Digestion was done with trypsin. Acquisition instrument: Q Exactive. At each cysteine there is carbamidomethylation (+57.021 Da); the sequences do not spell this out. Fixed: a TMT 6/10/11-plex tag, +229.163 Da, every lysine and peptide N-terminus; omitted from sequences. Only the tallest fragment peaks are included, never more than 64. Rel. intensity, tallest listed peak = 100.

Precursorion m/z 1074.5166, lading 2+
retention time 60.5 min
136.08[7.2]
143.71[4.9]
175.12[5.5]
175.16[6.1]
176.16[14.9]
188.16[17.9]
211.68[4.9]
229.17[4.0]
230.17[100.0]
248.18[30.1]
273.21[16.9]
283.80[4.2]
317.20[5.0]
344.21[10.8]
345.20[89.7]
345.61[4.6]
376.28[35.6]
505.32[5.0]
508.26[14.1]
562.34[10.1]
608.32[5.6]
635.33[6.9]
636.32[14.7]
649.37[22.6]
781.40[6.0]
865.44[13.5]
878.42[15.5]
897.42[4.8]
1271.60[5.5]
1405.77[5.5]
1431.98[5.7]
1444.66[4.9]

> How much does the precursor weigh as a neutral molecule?
With 1.00728 as the proton mass, (m/z − 1.00728) × 2 = 2147.019 Da.

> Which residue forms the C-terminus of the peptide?
Lysine (K).

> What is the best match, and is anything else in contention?
* N[+0.9840]YQQNYQNSESGEK (prob. 98%)

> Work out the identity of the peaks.
  376.28 y1
  505.32 y2
  562.34 y3
  649.37 y4
  865.44 y6
  345.20 b1
  508.26 b2
  636.32 b3
  878.42 b5
  317.20 a1
  608.32 a3
  136.08 imm. Y
  230.17 intact tag

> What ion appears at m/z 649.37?
The peak at m/z 649.37 is y4: the last 4 residues (SGEK), charge 1+.

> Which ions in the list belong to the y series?
y1, y2, y3, y4 and y6.